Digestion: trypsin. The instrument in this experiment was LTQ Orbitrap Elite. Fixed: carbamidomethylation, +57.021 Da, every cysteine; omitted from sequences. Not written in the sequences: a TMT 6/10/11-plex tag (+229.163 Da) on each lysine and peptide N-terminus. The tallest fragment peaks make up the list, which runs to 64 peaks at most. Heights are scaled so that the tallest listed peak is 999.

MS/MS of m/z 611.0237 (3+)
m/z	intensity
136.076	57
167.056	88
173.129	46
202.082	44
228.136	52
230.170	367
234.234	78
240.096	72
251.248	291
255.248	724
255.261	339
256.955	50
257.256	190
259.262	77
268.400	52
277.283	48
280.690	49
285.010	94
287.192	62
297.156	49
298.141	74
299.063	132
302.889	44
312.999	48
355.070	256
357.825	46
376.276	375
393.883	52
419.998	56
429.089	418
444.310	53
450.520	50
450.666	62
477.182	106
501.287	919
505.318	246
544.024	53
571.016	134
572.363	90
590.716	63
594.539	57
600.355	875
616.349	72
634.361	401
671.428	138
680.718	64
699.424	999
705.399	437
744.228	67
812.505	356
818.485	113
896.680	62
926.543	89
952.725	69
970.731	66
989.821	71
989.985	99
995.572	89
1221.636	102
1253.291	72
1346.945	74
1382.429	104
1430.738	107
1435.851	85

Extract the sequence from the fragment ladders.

For the precursor at m/z 611.0237 in charge state 3+, the neutral mass is 1830.049 Da.

The y-ion series, read from the C-terminus, with a start of 19.018 (water plus a proton):
y1 376.276: +357.258 = K(+229.16)
y2 505.318: +129.042 = E
y3 634.361: +129.043 = E
y4 705.399: +71.038 = A
y5 818.485: +113.086 = L/I
From the last y ion up to MH+: 1012.57 = an unread stretch

Starting from a proton (1.007), the b series reads from the N-terminus:
b1 287.192: +286.185 = G with the terminal +229.16
b3 501.287: +214.095 = a gap, perhaps D + V
b4 600.355: +99.068 = V
b5 699.424: +99.069 = V
b6 812.505: +113.081 = L/I
b7 926.543: +114.038 = N

b 926.543 plus y 818.485 differs from the neutral mass plus two protons by 87.04 = S

Together the steps give G[214.095]VVLNSLAEEK, with each open stretch written as its mass. Leu and Ile weigh the same, so both are written L.

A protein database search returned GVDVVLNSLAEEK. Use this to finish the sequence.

The gap of 214.095 is VD, calculated 214.095.
Peptide mass: 1830.050 Da (calculated).

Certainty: 99%
Peak annotations: 376.276 y_1, 505.318 y_2, 634.361 y_3, 705.399 y_4, 818.485 y_5, 287.192 b_1, 501.287 b_3, 600.355 b_4, 699.424 b_5, 812.505 b_6, 926.543 b_7, 616.349 y_3-18, 995.572 b_8-18, 572.363 a_4, 671.428 a_5, 202.082 int(NS), 228.136 int(LN), 230.170 cleaved tag